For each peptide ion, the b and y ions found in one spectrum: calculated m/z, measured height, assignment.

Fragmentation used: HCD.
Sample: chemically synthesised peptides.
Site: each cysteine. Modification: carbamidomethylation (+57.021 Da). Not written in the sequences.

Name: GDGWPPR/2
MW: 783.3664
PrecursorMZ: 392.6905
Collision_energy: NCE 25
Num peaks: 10
173.056 42 b2
175.119 102 y1
230.077 24 b3
272.172 38 y2
278.156 10 y4^2
364.180 22 y6^2
369.224 999 y3
416.156 42 b4
555.304 33 y4
612.325 110 y5

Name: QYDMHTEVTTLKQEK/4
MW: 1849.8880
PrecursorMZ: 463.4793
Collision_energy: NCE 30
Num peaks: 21
147.113 508 y1
266.658 20 y4^2
276.155 98 y2
323.200 183 y5^2
373.724 208 y6^2
404.214 392 y3
424.248 241 y7^2
438.574 557 y11^3
473.782 235 y8^2
482.254 575 y12^3
520.596 999 y13^3
532.309 832 y4
538.303 169 y9^2
568.935 112 b14^3
574.950 176 y14^3
588.827 711 y10^2
645.393 513 y5
657.357 477 y11^2
746.441 493 y6
847.488 440 y7
946.557 138 y8

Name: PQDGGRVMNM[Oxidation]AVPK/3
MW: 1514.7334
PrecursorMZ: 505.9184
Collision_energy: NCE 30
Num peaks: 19
147.113 190 y1
226.119 222 b2
244.166 999 y2
306.148 11 b6^2
341.146 55 b3
343.234 12 y3
414.271 8 y4
421.203 12 b8^2
478.224 178 b9^2
551.742 343 b10^2
587.261 410 b11^2
588.305 87 y11^2
636.795 64 b12^2
645.818 254 y12^2
709.848 258 y13^2
710.358 218 b7
841.398 31 b8
955.441 35 b9
1173.514 24 b11

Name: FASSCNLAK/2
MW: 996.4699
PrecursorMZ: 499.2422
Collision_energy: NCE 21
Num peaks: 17
147.113 37 y1
218.150 39 y2
219.113 537 b2
303.157 1 y5^2
306.145 65 b3
331.234 8 y3
346.673 1 y6^2
390.189 71 y7^2
393.177 8 b4
425.708 22 y8^2
445.277 15 y4
553.208 2 b5
605.308 57 y5
667.250 1 b6
692.340 123 y6
779.372 999 y7
850.409 162 y8

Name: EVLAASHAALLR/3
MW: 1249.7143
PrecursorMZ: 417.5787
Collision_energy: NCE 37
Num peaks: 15
175.119 345 y1
229.118 53 b2
288.203 65 y2
340.714 446 y6^2
384.230 157 y7^2
401.287 88 y3
419.748 92 y8^2
455.267 105 y9^2
472.324 467 y4
511.809 14 y10^2
543.361 999 y5
680.420 205 y6
767.452 177 y7
838.489 108 y8
909.526 50 y9

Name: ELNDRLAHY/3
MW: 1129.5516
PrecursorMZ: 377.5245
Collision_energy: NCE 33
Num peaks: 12
182.081 718 y1
319.140 841 y2
330.185 346 y5^2
387.698 447 y6^2
390.177 265 y3
444.720 999 y7^2
501.262 96 y8^2
503.261 122 y4
628.305 23 b5
659.362 53 y5
774.389 64 y6
888.432 40 y7

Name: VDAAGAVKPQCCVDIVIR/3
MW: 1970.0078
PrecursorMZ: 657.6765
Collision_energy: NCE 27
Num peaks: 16
175.119 238 y1
215.103 601 b2
286.140 543 b3
357.177 246 b4
387.271 78 y3
500.355 104 y4
629.289 134 b12^2
630.315 258 y10^2
694.363 299 y11^2
743.897 251 y12^2
779.416 235 y13^2
807.926 999 y14^2
843.445 701 y15^2
878.964 548 y16^2
936.477 430 y17^2
1259.624 304 y10

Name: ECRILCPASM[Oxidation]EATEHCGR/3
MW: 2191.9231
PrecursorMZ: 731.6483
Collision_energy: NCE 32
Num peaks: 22
175.119 539 y1
232.140 196 y2
265.119 313 y4^2
392.171 283 y3
415.682 230 y7^2
416.694 273 b6^2
465.220 315 b7^2
529.230 649 y4
544.255 282 b9^2
553.721 226 y9^2
559.266 254 b4
597.237 202 y10^2
658.273 653 y5
672.350 582 b5
681.282 323 y12^2
759.320 999 y6
830.357 774 y7
832.380 974 b6
959.400 653 y8
1000.470 457 b8
1087.502 250 b9
1193.467 238 y10

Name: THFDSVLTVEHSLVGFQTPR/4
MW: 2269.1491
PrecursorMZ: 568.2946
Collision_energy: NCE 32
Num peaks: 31
136.589 22 y2^2
175.119 151 y1
239.114 716 b2
251.143 40 y4^2
272.172 303 y2
324.677 40 y5^2
373.219 617 y3
386.182 207 b3
501.209 121 b4
501.278 893 y4
571.309 213 y10^2
588.241 431 b5
633.809 134 b11^2
635.831 119 y11^2
648.346 221 y5
677.325 857 b12^2
685.365 99 y12^2
687.310 525 b6
705.368 999 y6
733.867 230 b13^2
735.889 555 y13^2
783.402 246 b14^2
792.431 244 y14^2
800.394 161 b7
804.436 252 y7
811.912 302 b15^2
901.441 44 b8
917.520 116 y8
1004.552 247 y9
1129.552 40 b10
1141.611 102 y10

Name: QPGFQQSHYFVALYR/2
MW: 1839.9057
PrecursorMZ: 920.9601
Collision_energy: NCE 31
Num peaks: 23
175.119 382 y1
283.140 16 b3
338.182 282 y2
430.208 243 b4
451.266 308 y3
522.303 628 y4
534.785 85 y8^2
558.267 60 b5
578.301 30 y9^2
621.372 304 y5
642.330 22 y10^2
706.359 80 y11^2
768.440 675 y6
779.894 134 y12^2
808.404 488 y13^2
856.931 455 y14^2
931.504 879 y7
1068.562 770 y8
1155.595 999 y9
1283.653 702 y10
1411.712 275 y11
1558.780 72 y12
1615.802 297 y13

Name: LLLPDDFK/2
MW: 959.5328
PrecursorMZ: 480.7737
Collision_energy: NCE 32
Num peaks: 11
147.113 74 y1
227.175 837 b2
294.181 277 y2
311.148 51 y5^2
340.259 23 b3
367.690 32 y6^2
409.208 134 y3
524.235 78 y4
621.288 999 y5
734.372 385 y6
847.456 90 y7

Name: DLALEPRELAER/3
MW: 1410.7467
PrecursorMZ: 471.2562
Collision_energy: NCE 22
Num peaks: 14
175.119 5 y1
229.118 161 b2
300.155 52 b3
375.199 1 y3
387.217 1 y6^2
413.239 7 b4
435.743 102 y7^2
488.283 1 y4
500.265 89 y8^2
542.282 3 b5
556.807 324 y9^2
592.325 999 y10^2
617.325 1 y5
648.867 2 y11^2